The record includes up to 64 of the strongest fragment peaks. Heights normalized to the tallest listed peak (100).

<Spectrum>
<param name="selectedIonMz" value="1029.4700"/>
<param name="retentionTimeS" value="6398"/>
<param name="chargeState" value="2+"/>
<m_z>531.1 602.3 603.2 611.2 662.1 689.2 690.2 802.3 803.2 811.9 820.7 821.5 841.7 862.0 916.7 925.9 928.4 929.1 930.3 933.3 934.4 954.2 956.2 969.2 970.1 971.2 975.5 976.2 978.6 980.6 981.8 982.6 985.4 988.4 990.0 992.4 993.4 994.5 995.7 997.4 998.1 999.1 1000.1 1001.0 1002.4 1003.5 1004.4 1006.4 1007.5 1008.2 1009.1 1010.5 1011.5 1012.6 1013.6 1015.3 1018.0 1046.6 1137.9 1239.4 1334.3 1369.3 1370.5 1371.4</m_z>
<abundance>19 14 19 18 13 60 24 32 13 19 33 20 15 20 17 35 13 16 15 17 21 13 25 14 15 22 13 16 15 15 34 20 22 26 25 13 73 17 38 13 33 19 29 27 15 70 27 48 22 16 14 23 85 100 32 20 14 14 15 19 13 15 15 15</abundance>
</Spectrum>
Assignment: (ac)-MEDLMSQFTMLSDQALR (90%)
Mods: acetylation on the N-terminus; Molecular formula: C86H140N22O30S3; Error: -0.6 ppm; Explained intensity: 17%; Observed mass: 2056.925 Da
Peak identities: 689.2 y6 | 1006.4 b8-H2O | 802.3 y7 | 690.2 y6 13C | 1007.5 b8-H2O 13C | 531.1 b4 | 933.3 y8 | 602.3 y5 | 662.1 b5 | 803.2 y7 13C

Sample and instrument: Proteins were subjected to digestion with trypsin. Which fragmentation method? CID. Expect fragment mass errors of up to 0.5 m/z.